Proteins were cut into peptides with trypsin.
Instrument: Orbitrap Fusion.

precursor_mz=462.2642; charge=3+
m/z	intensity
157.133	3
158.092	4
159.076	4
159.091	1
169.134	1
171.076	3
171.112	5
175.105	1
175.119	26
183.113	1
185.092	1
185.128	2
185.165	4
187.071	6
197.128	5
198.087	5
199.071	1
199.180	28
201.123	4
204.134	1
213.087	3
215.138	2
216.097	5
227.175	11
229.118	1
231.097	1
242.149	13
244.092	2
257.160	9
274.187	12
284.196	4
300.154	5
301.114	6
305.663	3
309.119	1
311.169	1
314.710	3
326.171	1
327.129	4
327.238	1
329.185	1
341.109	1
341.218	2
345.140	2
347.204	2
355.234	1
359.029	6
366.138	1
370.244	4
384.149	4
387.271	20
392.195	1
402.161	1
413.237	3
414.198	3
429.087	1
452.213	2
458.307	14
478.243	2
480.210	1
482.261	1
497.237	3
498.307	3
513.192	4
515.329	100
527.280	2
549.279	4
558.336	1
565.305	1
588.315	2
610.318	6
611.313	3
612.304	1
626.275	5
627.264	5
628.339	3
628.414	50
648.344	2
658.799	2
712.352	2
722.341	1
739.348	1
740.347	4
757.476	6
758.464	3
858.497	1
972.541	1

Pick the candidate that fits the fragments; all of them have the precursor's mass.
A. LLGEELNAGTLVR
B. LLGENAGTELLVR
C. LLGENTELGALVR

C. Matched b and y ions stand at 7 for A, 9 for B and 13 for C.

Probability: 0.99
Matched peaks: y5 at 515.329; y6 at 628.414; a2 at 199.180; y1 at 175.119; y3 at 387.271; y4 at 458.307; internal LGA at 242.149; y2 at 274.187; b2 at 227.175; y2-NH3 at 257.160; internal GE at 187.071; b6-H2O at 610.318; internal GEN at 301.114; internal NT-H2O at 198.087; internal LGE at 300.154; internal LG at 171.112; internal NT at 216.097; b3 at 284.196; internal ENT-H2O at 327.129; y1-NH3 at 158.092; internal GE-CO at 159.076; b7-NH3 at 740.347; y3-NH3 at 370.244; internal LGEN at 414.198; internal TE-H2O at 213.087; internal AL-CO at 157.133; y6++ at 314.710; y5-NH3 at 498.307; b4 at 413.237; b5 at 527.280; internal ENT at 345.140; internal EN at 244.092; internal GALV at 341.218; internal AL at 185.128; internal LGAL at 355.234; y9 at 972.541; internal GENT at 402.161; y8 at 858.497; internal TE at 231.097